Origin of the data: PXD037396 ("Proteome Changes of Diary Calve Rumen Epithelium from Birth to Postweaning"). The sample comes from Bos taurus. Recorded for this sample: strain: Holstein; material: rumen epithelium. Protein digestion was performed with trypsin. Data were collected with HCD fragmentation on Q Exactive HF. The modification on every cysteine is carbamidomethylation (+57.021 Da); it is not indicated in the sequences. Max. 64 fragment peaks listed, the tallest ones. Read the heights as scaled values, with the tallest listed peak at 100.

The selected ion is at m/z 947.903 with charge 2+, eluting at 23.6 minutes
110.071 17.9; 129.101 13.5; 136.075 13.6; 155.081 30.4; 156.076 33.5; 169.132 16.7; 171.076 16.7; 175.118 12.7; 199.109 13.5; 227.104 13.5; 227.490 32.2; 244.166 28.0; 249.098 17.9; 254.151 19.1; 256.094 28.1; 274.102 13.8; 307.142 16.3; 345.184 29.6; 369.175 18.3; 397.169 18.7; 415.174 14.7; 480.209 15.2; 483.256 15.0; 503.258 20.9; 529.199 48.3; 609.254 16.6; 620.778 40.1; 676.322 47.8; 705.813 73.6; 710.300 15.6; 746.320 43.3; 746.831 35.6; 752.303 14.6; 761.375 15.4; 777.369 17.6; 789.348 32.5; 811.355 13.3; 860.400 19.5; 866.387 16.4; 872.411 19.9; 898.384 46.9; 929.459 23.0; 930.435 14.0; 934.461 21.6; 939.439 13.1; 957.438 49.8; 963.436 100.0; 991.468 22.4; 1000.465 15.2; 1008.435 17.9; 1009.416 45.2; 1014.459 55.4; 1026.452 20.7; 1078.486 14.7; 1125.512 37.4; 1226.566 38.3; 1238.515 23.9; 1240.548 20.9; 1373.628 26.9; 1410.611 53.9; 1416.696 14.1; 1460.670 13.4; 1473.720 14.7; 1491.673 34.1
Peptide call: YGDGEFTVQSTTGHCVH, probability 99%
PTMs: only the fixed ones; Chemical formula: C80H115N23O29S; Calculated mass: 1893.7952 Da; Share of listed intensity explained: 24%; Bond coverage: 11 of 16; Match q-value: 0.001; Protein: Heterogeneous nuclear ribonucleoprotein F (HNRNPF, Q5E9J1); Residues: 276-292; Order taken from the database: G2-E5, G13-H14, C15-V16
What each peak is: immonium H 110.071, immonium Y 136.075, y1 156.076, y3-H2O 397.169, y3 415.174, y5 609.254, y6 710.300, b7-H2O 752.303, y7 811.355, y16^2 866.387, y8 898.384, y9-H2O 1008.435, y9-NH3 1009.416, y9 1026.452, y10 1125.512, y11 1226.566, y12 1373.628